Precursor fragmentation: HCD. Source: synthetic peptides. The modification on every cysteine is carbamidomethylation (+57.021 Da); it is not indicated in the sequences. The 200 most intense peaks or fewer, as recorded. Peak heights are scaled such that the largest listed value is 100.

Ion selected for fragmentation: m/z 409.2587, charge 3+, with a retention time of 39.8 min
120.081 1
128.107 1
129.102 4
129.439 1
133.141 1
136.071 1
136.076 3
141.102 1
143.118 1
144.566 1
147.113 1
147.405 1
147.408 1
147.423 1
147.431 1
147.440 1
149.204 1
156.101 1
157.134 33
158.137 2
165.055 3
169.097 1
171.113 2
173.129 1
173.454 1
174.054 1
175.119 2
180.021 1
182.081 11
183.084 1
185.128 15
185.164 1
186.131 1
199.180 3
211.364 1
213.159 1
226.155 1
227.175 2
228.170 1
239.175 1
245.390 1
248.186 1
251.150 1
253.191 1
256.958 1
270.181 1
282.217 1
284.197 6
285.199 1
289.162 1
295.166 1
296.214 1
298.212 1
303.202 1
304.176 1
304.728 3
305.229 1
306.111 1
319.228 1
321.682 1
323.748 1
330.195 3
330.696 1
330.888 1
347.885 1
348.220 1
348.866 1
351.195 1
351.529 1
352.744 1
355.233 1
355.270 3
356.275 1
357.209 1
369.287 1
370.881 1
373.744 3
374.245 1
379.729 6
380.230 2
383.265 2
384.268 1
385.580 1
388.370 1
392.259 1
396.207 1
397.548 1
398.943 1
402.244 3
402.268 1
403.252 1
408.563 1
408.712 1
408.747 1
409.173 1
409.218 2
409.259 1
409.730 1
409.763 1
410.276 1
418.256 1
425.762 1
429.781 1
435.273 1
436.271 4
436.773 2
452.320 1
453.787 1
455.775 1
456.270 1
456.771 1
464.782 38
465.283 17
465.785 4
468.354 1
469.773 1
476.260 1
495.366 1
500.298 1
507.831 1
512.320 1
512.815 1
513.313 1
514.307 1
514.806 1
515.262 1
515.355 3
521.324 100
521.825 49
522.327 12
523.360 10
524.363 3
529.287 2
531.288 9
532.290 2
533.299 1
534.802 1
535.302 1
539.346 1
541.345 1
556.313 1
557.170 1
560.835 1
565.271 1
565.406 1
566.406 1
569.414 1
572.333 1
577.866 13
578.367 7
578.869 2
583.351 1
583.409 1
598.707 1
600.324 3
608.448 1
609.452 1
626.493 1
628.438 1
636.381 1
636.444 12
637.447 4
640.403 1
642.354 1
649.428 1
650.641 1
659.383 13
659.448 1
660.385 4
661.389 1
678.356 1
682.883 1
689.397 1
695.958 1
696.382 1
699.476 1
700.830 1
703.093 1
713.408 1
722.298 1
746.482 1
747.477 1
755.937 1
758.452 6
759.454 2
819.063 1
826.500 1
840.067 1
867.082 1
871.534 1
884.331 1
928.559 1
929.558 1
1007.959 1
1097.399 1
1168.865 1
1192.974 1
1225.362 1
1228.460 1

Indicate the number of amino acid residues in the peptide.
Length: 11 residues.

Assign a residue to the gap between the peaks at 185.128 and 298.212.
The spacing comes out at 113.084. That corresponds to leucine or isoleucine (L/I), residue mass 113.084.

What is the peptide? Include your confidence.
ALLGLVKEINR 0.99

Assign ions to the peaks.
143.12 int(LG-CO) | 157.13 a2 | 158.14 a2 13C | 171.11 int(LG) | 175.12 y1 | 185.13 b2 | 185.16 int(LV-CO) | 186.13 b2 13C | 199.18 int(LL-CO) | 213.16 int(LV) | 227.18 int(LL) | 228.17 int(VK) | 270.18 int(GLV) | 284.20 int(LLG) | 285.20 int(LLG) 13C | 289.16 y2 | 298.21 b3 | 321.68 y5-NH3^2+ | 330.20 y5^2+ | 330.70 y5^2+ 13C | 347.89 y9^3+ | 348.22 y9^3+ 13C | 355.23 b4 | 379.73 y6^2+ | 380.23 y6^2+ 13C | 383.27 int(LGLV) | 384.27 int(LGLV) 13C | 385.58 y10^3+ | 402.24 y3 | 403.25 y3 13C | 409.26 p^3+ | 436.27 y7^2+ | 436.77 y7^2+ 13C | 455.78 y8-H2O^2+ | 456.27 y8-NH3^2+ | 456.77 y8-NH3^2+ 13C | 464.78 y8^2+ | 465.28 y8^2+ 13C | 465.79 y8^2+ 13C2 | 512.32 y9-H2O^2+ | 512.82 y9-NH3^2+ | 513.31 y9-NH3^2+ 13C | 521.32 y9^2+ | 521.83 y9^2+ 13C | 522.33 y9^2+ 13C2 | 531.29 y4 | 532.29 y4 13C | 533.30 y4 13C2 | 577.87 y10^2+ | 578.37 y10^2+ 13C | 578.87 y10^2+ 13C2 | 642.35 y5-NH3 | 659.38 y5 | 660.39 y5 13C | 661.39 y5 13C2 | 758.45 y6 | 759.45 y6 13C | 871.53 y7 | 928.56 y8 | 929.56 y8 13C